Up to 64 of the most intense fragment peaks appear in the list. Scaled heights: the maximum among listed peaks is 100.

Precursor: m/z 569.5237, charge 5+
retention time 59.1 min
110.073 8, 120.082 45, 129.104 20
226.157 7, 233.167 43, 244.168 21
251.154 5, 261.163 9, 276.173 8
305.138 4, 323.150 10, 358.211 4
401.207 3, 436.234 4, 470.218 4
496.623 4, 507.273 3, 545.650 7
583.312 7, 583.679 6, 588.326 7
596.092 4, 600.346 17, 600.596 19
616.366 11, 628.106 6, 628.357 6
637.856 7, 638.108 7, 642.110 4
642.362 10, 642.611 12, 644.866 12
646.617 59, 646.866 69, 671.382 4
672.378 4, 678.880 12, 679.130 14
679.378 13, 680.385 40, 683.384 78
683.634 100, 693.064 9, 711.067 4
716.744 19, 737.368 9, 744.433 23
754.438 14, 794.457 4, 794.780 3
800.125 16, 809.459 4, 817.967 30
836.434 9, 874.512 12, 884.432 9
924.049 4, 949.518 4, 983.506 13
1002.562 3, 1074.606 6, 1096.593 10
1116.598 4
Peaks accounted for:
110.07 → H immonium
120.08 → F immonium
129.10 → y1-H2O+
226.16 → y2-H2O+
233.17 → a2+
244.17 → y2+
251.15 → HL internal
261.16 → b2+
276.17 → FK internal
323.15 → GQH internal
358.21 → y3+
401.21 → ATEV internal
436.23 → GQHL internal
470.22 → FGQH internal
496.62 → y13+++
545.65 → y14+++
588.33 → y10++
616.37 → y16+++
644.87 → y11++
671.38 → y12-H2O++
678.88 → b12++
679.38 → b12++ isotope
680.39 → y12++
693.06 → y18+++
716.74 → y19+++
744.43 → y13++
754.44 → y20+++
800.13 → y21+++
809.46 → y14-NH3++
817.97 → y14++
874.51 → y15++
924.05 → y16++
1074.61 → y19++
1096.59 → b10+
Best match: LFGQHLATEVIFKALTGFRNNKNPK 99%
Modifications: none
Precursor error: +7.6 ppm
Explained intensity: 47%
Precursor neutral mass: 2842.582 Da
Order not shown by the fragments: L1-F2, G3-Q4, T8-E9, T16-K22, P24-K25

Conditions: Origin (species): Homo sapiens. The digest was prepared with trypsin. Note that fragmentation was by HCD.